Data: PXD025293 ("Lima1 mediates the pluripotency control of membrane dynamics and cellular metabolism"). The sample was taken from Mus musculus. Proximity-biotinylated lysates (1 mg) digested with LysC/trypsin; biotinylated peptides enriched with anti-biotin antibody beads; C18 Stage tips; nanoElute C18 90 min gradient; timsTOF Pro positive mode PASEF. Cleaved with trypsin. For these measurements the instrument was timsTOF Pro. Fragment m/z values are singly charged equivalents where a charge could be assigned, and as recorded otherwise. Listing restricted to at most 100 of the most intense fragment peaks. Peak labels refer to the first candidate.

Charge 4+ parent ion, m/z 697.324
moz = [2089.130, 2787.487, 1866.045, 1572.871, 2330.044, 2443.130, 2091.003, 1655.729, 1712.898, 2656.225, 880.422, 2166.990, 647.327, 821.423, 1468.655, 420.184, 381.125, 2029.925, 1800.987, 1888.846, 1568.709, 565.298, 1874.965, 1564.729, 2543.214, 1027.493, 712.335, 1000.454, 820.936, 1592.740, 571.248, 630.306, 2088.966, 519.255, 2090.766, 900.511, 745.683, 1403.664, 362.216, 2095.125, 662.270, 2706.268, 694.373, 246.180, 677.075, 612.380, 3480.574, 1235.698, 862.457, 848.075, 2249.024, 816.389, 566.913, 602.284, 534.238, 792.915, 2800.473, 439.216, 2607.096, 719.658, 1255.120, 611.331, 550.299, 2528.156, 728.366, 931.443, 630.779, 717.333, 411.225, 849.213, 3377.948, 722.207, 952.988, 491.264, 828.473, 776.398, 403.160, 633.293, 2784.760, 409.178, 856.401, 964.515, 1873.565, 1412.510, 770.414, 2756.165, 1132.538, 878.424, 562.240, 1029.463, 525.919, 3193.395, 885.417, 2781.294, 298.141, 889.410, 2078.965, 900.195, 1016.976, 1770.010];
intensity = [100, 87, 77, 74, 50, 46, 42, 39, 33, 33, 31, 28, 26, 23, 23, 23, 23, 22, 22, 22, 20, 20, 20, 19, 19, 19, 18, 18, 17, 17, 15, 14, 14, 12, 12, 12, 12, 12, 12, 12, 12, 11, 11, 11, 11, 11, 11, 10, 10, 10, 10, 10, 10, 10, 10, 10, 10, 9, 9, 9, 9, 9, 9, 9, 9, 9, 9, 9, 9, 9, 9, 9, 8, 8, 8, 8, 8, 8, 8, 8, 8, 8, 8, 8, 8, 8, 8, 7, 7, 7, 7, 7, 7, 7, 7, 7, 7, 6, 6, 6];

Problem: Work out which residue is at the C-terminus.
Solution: K, lysine.

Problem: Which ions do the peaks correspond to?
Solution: 246.180 = y2; 439.216 = b4-H2O; 562.240 = int(YHFN); 565.298 = y5; 602.284 = b5-H2O; 712.335 = y6; 848.075 = y22+++; 880.422 = y8; 1000.454 = b8-H2O; 1027.493 = y9; 1029.463 = b18-NH3++; 1403.664 = y13-CH4SO; 1568.709 = y14; 1655.729 = y15; 1888.846 = b16-H2O; 2029.925 = y18; 2166.990 = y19; 2330.044 = y20; 2443.130 = y21

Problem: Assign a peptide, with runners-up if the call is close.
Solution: EDVLYHFNLSTSTHDFPAM[Oxidation]FGDVK
Probability correct: 99%
Could also be: nothing close

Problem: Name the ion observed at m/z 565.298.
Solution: The ion observed at m/z 565.298 is y5. It represents the last 5 residues (FGDVK), charge 1+.

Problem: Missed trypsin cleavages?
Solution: It has none.

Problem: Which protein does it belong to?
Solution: Uridine phosphorylase 1 (Upp1, P52624), residues 32 to 55.